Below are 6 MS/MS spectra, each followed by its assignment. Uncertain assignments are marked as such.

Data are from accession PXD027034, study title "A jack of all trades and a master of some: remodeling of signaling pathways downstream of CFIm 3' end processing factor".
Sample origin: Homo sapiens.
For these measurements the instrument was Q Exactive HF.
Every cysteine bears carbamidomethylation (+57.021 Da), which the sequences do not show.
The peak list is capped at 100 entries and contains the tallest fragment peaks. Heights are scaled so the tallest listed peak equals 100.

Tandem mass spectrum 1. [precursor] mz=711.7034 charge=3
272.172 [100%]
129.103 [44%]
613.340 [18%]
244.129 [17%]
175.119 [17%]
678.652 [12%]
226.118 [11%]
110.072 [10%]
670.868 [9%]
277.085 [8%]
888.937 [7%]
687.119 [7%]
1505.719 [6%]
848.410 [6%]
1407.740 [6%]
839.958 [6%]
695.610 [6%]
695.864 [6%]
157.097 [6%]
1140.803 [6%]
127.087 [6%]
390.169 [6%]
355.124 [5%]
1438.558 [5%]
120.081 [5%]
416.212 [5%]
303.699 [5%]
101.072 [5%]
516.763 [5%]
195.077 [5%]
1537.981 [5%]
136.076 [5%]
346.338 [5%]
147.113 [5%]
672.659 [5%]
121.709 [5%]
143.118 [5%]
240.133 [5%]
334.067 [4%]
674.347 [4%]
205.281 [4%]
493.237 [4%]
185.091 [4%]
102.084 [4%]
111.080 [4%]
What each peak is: -
Suggested sequence: no confident match

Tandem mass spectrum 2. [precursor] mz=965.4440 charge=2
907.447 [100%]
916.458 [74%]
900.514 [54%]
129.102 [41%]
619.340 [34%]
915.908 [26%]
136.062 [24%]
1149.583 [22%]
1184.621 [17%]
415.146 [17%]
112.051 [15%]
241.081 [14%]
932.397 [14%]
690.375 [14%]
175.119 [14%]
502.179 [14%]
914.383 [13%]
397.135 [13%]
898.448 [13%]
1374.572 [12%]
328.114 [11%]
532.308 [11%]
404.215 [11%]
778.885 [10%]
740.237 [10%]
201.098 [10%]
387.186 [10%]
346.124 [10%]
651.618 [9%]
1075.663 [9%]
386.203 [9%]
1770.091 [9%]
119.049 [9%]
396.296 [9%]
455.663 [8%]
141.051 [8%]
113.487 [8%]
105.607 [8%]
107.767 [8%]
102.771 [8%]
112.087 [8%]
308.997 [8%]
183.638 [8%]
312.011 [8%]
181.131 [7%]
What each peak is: 129.102 -> y1-H2O; 241.081 -> b2-H2O; 328.114 -> b3-H2O; 346.124 -> b3; 386.203 -> y3-H2O; 387.186 -> y3-NH3; 404.215 -> y3; 415.146 -> b4-H2O; 502.179 -> b5-H2O; 532.308 -> y4; 619.340 -> y5; 690.375 -> y6; 778.885 -> b15-H3PO4^2; 900.514 -> y8; 916.458 -> parent-H3PO4^2; 932.397 -> b9-H3PO4; 1184.621 -> y11-H3PO4
Suggested sequence: [+42.0106]-SESSSKS[+79.9663]SQPLASKQEK (40%) / [+42.0106]-SESSSKSS[+79.9663]QPLASKQEK (25%) / [+42.0106]-SESS[+79.9663]SKSSQPLASKQEK (20%) / [+42.0106]-SESSS[+79.9663]KSSQPLASKQEK (10%)
The site of the modification is ambiguous.

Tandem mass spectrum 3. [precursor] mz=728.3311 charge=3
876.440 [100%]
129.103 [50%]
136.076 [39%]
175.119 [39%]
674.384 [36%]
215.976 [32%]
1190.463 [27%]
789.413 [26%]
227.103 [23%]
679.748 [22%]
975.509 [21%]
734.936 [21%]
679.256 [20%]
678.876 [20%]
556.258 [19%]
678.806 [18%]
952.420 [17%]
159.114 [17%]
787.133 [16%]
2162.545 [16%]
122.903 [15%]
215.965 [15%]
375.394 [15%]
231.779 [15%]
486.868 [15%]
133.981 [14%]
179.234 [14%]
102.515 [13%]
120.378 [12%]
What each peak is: -
Suggested sequence: none found

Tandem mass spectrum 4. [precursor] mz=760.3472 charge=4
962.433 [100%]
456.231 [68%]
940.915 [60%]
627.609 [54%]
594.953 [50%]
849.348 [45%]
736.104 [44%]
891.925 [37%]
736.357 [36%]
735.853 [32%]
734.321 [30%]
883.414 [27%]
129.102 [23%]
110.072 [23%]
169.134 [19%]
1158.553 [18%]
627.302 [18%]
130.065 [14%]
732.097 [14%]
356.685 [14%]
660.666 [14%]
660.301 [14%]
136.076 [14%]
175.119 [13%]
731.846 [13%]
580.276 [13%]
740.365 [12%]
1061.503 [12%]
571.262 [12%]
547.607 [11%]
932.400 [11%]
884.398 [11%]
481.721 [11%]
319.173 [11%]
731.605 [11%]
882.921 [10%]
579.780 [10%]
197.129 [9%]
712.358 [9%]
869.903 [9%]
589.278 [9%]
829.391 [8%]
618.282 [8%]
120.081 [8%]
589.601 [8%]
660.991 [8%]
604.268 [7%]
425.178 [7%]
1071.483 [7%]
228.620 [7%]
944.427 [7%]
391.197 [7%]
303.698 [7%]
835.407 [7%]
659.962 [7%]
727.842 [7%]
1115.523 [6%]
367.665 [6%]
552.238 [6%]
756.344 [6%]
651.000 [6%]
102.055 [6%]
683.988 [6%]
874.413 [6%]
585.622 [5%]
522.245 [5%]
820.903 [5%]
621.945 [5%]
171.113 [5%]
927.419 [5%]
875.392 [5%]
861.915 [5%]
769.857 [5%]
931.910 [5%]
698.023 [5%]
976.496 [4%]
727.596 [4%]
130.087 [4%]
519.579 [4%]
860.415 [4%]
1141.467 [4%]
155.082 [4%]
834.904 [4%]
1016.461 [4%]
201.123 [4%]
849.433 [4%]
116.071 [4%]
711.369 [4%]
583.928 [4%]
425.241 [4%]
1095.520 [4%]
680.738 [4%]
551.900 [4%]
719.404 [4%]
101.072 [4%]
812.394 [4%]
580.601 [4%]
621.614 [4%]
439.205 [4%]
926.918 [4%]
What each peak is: 110.072 -> H immonium; 120.081 -> F immonium; 136.076 -> Y immonium; 155.082 -> internal GP; 169.134 -> internal PV-CO; 175.119 -> y1; 197.129 -> internal PV; 201.123 -> internal SL; 228.620 -> y4^2; 319.173 -> y3; 356.685 -> b5^2; 367.665 -> y6^2; 391.197 -> b6-H3PO4^2; 425.178 -> y7^2; 425.241 -> internal PVLD; 439.205 -> y4-NH3; 456.231 -> y4; 481.721 -> y8^2; 522.245 -> b8-H3PO4^2; 551.900 -> b13^3; 552.238 -> b13^3 13C; 571.262 -> y5; 579.780 -> y10^2; 580.276 -> y10^2 13C; 589.601 -> b14^3; 627.609 -> b15^3; 659.962 -> b16^3; 660.301 -> b16^3 13C; 712.358 -> b5; 734.321 -> y6; 735.853 -> parent-H3PO4^4; 736.104 -> parent-H3PO4^4 13C; 736.357 -> parent-H3PO4^4 13C2; 834.904 -> b14-H3PO4^2; 835.407 -> b14-H3PO4^2 13C; 849.348 -> y7; 931.910 -> b15-H2O^2; 932.400 -> b15-NH3^2; 940.915 -> b15^2; 944.427 -> y8-H2O; 962.433 -> y8; 1061.503 -> y9; 1095.520 -> b18^2; 1141.467 -> b8; 1158.553 -> y10
Suggested sequence: HFRRDS[+79.9663]FDDRGPSLNPVLDYDHGSR (80%) / HFRRDSFDDRGPS[+79.9663]LNPVLDYDHGSR (20%)
The site of the modification is ambiguous.

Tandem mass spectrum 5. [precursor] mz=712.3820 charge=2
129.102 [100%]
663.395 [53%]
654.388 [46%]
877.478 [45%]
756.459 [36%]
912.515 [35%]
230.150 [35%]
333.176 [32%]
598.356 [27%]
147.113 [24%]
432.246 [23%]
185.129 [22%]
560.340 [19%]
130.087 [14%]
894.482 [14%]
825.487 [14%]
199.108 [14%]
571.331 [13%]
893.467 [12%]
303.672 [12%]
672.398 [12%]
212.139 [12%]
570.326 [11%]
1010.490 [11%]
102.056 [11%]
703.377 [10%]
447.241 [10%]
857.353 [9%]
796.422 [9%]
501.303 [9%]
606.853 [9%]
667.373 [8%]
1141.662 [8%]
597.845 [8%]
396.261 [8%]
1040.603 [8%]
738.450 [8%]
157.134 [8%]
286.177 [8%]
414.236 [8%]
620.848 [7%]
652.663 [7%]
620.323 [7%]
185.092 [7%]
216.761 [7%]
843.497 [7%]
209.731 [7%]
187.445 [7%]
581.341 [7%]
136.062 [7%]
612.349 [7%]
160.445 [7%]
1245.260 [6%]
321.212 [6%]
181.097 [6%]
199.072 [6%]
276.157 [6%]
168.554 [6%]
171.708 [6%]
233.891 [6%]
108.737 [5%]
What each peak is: 102.056 -> E immonium; 129.102 -> y1-H2O; 130.087 -> y1-NH3; 147.113 -> y1; 157.134 -> a2; 185.129 -> b2; 212.139 -> internal TK-H2O; 230.150 -> internal TK; 276.157 -> y2; 286.177 -> b3; 333.176 -> y3; 396.261 -> b4-H2O; 414.236 -> y4-H2O; 432.246 -> y4; 501.303 -> b5; 560.340 -> y5; 570.326 -> b6-H3PO4; 571.331 -> y11-H3PO4^2; 606.853 -> y12-H3PO4^2; 620.323 -> y11^2; 663.395 -> parent-H3PO4^2; 667.373 -> b7-H3PO4; 703.377 -> parent-H2O^2; 738.450 -> y7-H2O; 756.459 -> y7; 825.487 -> y8-H3PO4; 912.515 -> y9-H3PO4; 1010.490 -> y9; 1040.603 -> y10-H3PO4; 1141.662 -> y11-H3PO4
Suggested sequence: LATKSS[+79.9663]PVKVGEK (95%)

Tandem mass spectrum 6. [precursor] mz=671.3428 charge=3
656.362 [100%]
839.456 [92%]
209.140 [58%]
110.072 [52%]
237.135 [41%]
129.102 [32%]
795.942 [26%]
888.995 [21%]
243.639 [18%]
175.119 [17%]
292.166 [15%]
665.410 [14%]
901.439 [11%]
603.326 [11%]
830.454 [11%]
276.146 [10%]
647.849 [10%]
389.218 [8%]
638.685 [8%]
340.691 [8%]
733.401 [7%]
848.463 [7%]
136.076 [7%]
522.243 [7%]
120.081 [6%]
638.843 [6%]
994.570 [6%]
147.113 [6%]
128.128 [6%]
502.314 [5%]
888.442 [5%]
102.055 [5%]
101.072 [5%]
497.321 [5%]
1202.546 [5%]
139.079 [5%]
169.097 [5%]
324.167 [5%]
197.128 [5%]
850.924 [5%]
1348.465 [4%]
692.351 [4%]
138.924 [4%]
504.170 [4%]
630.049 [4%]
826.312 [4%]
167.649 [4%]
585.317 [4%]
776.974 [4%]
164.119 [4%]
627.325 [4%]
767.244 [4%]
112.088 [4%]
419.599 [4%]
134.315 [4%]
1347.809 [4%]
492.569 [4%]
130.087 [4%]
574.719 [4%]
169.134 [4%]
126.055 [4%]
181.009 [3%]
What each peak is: -
Suggested sequence: none found